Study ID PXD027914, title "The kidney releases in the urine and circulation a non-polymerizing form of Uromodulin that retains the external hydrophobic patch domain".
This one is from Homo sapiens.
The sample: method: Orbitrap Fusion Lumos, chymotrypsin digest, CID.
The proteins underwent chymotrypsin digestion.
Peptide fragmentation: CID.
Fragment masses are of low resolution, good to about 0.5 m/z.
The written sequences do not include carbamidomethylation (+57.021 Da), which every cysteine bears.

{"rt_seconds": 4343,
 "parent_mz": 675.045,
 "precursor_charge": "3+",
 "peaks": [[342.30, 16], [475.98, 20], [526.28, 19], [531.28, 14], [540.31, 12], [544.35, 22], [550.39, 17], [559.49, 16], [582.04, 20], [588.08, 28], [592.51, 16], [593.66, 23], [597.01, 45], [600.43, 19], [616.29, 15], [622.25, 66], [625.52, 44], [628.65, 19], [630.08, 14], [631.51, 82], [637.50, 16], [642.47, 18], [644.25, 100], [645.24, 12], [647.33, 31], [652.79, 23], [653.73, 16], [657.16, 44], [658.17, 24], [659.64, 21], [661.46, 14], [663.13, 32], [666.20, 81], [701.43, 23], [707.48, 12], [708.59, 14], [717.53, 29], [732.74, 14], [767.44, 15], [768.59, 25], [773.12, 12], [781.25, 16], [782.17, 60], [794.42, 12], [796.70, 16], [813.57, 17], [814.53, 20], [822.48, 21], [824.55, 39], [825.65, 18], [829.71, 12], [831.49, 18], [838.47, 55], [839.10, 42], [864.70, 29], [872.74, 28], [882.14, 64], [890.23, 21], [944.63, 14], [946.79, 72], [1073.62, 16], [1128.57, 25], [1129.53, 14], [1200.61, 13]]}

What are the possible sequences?
* VGRHGDSLKEIKIEISEL 0.99

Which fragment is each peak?
631.51 = b17+++, 946.79 = b17++, 622.25 = b6, 882.14 = b16++, 782.17 = b14++, 838.47 = b15++, 597.01 = b11++, 717.53 = b13++, 701.43 = y12++, 822.48 = b8, 814.53 = y7-NH3, 475.98 = b9++, 831.49 = y7, 813.57 = y7-H2O, 1073.62 = y9, 944.63 = y8, 708.59 = b13-H2O++, 773.12 = b14-H2O++, 829.71 = b15-H2O++, 540.31 = b10++

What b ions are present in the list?
b6, b8, b9, b10, b11, b13, b14, b15, b16 and b17.